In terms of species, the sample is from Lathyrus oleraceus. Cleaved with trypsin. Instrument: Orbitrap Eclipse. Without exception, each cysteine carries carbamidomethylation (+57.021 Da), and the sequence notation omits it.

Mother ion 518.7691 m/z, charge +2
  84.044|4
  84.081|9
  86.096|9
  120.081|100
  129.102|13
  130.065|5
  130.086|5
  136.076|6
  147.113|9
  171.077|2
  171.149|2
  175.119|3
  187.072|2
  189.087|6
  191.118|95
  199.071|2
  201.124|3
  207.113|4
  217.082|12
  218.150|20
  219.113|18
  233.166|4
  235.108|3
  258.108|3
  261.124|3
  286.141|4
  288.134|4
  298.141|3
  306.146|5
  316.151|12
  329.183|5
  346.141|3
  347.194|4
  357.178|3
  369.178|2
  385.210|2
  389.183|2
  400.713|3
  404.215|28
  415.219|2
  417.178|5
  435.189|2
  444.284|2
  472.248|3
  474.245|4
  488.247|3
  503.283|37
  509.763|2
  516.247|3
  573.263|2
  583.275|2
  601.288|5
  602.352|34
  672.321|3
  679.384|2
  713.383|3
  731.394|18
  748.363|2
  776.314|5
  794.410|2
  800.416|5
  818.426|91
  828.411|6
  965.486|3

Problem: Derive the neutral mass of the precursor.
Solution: With 1.00728 as the proton mass, (m/z − 1.00728) × 2 = 1035.524 Da.

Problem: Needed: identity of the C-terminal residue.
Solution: Lysine, written K.

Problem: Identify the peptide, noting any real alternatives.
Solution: AFSEVVGEAK (confidence 99%)

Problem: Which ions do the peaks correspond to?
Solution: 84.044: imm E-18 | 84.081: imm K-17 | 120.081: imm F | 129.102: y1-18 | 130.086: y1-17 | 147.113: y1 | 187.072: internal-GE | 189.087: internal-SE-28 | 191.118: a2 | 199.071: internal-SE-18 | 201.124: y2-17 | 207.113: internal-FS-28 | 217.082: internal-SE | 218.150: y2 | 219.113: b2 | 235.108: internal-FS | 258.108: internal-GEA | 286.141: internal-VGE | 288.134: b3-18 | 298.141: internal-SEV-18 | 306.146: b3 | 316.151: internal-SEV | 329.183: y3-18 | 347.194: y3 | 357.178: internal-VGEA | 385.210: internal-EVVG | 400.713: y8-18^2+ | 404.215: y4 | 415.219: internal-SEVV | 417.178: b4-18 | 435.189: b4 | 474.245: y9-18^2+ | 503.283: y5 | 509.763: precursor-18^2+ | 516.247: b5-18 | 602.352: y6 | 713.383: y7-18 | 731.394: y7 | 800.416: y8-18 | 818.426: y8

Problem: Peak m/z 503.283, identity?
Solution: The identity of the m/z 503.283 peak is y5: the last 5 residues (VGEAK), charge 1+.

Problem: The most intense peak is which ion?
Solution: m/z 120.081 is labelled imm F, which refers to the immonium ion of phenylalanine.

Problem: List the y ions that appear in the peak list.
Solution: y1, y2, y3, y4, y5, y6, y7 and y8.

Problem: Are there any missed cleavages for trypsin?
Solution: Missed sites: 0.